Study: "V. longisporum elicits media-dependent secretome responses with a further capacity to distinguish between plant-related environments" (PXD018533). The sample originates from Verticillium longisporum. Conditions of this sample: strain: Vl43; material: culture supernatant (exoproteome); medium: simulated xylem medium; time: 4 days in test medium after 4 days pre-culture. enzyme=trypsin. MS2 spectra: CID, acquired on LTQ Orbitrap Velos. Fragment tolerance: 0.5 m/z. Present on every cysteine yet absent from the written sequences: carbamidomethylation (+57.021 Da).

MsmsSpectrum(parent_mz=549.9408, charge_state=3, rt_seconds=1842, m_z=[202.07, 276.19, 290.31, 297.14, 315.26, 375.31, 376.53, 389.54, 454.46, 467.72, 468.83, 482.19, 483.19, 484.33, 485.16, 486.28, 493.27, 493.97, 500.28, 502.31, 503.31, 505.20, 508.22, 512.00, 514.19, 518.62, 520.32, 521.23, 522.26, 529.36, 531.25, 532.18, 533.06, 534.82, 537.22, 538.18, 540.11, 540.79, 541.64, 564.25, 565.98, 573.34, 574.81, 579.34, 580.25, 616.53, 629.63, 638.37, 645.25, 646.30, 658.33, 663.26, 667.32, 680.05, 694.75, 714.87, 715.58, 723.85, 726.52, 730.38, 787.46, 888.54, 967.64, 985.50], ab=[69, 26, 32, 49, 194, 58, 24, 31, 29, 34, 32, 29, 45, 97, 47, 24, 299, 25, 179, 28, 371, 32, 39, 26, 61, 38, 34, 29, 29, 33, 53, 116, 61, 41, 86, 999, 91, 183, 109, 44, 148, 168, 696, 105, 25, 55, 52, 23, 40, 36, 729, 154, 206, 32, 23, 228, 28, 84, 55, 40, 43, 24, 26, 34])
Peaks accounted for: {"y2 +DR": 290.31, "y4 +NV": 503.31, "y6 +NI": 730.38, "y7 +G": 787.46, "y8 +T": 888.54, "y9 +P": 985.50, "y9++": 493.27, "y10++ +Y": 574.81, "y12++ +GQ": 667.32, "y13++ +I": 723.85, "b2 +NS": 202.07, "b3 +I": 315.26, "b5 +GQ": 500.28, "b6 +Y": 663.26, "b11++": 573.34, "y9-H2O++": 484.33, "y10-H2O++": 565.98, "y12-H2O++": 658.33, "y13-H2O++": 714.87, "b3-H2O": 297.14}
Ranking:
- NSIGQYPTGNINVDR [99%]
Mods: none
Formula: C69H110N22O25
Matched intensity: 56%
Backbone bonds with an ion: 9 of 14